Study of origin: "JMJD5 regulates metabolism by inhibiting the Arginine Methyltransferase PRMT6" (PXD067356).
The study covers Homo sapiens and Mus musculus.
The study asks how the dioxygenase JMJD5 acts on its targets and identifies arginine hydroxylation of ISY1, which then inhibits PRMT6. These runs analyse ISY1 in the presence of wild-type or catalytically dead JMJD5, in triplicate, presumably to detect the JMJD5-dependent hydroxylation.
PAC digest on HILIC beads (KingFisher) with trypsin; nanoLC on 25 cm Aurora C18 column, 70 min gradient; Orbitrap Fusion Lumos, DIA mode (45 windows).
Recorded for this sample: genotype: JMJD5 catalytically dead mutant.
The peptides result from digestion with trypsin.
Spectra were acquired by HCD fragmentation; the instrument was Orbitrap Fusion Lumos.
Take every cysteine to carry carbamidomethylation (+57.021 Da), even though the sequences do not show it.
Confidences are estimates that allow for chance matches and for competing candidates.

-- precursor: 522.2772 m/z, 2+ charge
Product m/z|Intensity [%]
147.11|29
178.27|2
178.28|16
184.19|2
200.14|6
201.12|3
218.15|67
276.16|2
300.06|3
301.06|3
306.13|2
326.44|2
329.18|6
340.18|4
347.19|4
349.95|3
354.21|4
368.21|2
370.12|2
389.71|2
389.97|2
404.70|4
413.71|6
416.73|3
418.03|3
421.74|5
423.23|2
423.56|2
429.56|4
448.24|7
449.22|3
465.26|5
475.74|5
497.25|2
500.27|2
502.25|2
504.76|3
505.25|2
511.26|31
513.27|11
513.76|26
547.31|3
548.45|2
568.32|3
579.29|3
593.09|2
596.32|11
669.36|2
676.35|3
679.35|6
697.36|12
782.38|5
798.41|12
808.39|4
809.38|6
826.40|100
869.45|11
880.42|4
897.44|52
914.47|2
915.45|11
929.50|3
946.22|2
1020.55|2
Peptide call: NPREVTEAK
Certainty: 0.99
Modified residues: none
Elemental formula: C43H74N14O16
Calculated monoisotopic mass: 1042.5407 Da
Intensity explained: 77%
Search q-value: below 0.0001
Protein match: RNA-binding protein 6 (RBM6, P78332)
Taxon: Homo sapiens
Peak assignments:
147.11 → y1
200.14 → y2-H2O
201.12 → y2-NH3
218.15 → y2
329.18 → y3-H2O
340.18 → b6-H2O(2+)
347.19 → y3
368.21 → b3
404.70 → b7-H2O(2+)
413.71 → b7(2+)
416.73 → y7(2+)
448.24 → y4
449.22 → b8(2+)
465.26 → y8(2+)
497.25 → b4
513.27 → parent-H2O(2+)
513.76 → parent-NH3(2+)
547.31 → y5
568.32 → a5
579.29 → b5-NH3
596.32 → b5
669.36 → a6
676.35 → y6
679.35 → b6-H2O
697.36 → b6
798.41 → a7
808.39 → b7-H2O
809.38 → b7-NH3
826.40 → b7
869.45 → a8
880.42 → b8-NH3
897.44 → b8
929.50 → y8